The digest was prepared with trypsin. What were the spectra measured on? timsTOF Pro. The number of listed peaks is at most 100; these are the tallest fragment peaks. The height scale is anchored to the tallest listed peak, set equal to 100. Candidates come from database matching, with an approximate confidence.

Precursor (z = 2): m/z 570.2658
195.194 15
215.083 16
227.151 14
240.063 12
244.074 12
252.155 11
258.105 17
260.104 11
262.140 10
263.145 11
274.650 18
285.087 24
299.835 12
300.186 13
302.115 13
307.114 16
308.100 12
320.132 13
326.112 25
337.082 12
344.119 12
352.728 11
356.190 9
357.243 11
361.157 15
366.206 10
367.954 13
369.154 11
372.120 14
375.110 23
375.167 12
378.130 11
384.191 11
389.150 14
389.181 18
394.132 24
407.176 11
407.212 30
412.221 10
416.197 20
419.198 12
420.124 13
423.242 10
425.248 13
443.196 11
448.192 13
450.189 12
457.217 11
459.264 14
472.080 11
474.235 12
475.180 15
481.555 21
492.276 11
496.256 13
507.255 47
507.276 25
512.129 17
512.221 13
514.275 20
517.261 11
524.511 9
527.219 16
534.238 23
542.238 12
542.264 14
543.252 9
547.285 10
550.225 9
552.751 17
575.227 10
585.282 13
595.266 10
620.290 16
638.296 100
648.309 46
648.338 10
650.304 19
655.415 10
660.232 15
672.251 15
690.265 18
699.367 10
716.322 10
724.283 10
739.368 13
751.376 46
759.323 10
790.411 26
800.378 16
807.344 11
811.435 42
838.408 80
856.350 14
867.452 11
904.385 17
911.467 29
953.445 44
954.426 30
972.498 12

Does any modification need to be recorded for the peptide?
Yes: carbamidomethylation on C7.

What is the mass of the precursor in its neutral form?
1138.517 Da, the result of (m/z minus 1.00728) times 2.

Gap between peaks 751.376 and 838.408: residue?
gap=87.032; residue=serine (S); residue mass=87.032

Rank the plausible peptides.
WDSIMTC[+57.0215]VK
Reliability: 0.99
Also possible: n/a

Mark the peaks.
302.115	b_2
361.157	a_3
389.150	b_3
389.181	y_3-NH3
507.255	y_4
620.290	y_5-H2O
638.296	y_5
751.376	y_6
838.408	y_7
953.445	y_8

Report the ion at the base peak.
What appears at m/z 638.296 is y_5, namely the last 5 residues (MTCVK), charge 1+.

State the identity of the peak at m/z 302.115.
The signal at m/z 302.115 corresponds to b_2, namely the first 2 residues (WD), charge 1+.

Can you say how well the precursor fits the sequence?
Error in ppm: +1.7 (calculated m/z 570.2648).

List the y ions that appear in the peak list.
y4, y5, y6, y7 and y8.